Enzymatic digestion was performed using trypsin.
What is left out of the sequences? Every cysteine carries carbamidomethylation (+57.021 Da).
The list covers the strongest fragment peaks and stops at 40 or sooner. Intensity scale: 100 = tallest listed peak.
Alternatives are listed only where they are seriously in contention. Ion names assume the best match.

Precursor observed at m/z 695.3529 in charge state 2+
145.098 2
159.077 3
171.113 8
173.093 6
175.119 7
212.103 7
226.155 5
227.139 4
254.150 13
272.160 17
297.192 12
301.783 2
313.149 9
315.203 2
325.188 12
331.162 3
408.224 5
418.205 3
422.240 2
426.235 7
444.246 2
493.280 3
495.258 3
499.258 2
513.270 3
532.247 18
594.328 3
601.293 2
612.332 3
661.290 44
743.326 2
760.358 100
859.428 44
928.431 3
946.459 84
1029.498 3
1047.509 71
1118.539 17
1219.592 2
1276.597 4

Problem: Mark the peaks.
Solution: y1 at 175.12, y3 at 418.21, y4 at 532.25, y5 at 661.29, y6 at 760.36, y7 at 859.43, y8 at 946.46, y9 at 1047.51, y10 at 1118.54, y11 at 1219.59, b2 at 171.11, b3 at 272.16, b5 at 444.25, y6-17 at 743.33, y9-18 at 1029.50, y11-18(2+) at 601.29, b3-18 at 254.15, b4-18 at 325.19, b5-18 at 426.24, b6-18 at 513.27, b7-18 at 612.33, int TA-28 at 145.10, int GT at 159.08, int TA at 173.09, int GTAT at 331.16

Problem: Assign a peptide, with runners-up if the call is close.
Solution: LGTATSVVENNER
Match probability: 99%